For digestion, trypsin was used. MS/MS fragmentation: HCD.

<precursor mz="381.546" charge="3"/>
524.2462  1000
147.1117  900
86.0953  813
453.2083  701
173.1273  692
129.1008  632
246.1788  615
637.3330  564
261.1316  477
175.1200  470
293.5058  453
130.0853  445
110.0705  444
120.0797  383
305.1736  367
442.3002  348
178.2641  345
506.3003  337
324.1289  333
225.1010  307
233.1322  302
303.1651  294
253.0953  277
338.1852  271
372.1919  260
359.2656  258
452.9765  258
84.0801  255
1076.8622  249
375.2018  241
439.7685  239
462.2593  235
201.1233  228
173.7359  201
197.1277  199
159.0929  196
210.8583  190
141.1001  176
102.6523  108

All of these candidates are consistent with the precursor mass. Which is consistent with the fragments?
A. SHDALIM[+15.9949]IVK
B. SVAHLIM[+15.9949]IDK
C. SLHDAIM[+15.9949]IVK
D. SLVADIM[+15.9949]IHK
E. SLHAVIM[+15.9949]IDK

Answer: C
Looking at matched b and y ions, we get 7 for A, 1 for B, 9 for C, 2 for D and 3 for E.

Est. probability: 0.99
Labelled peaks: y1 (147.1117); y2 (246.1788); y3 (359.2656); y4 (506.3003); b2 (201.1233); b3 (338.1852); b4 (453.2083); b5 (524.2462); b6 (637.3330); y1-H2O (129.1008); y1-NH3 (130.0853); y4-CH4SO (442.3002); a2 (173.1273); int HD (253.0953); int HDA (324.1289); imm. K-NH3 (84.0801); imm. L/I (86.0953); imm. H (110.0705)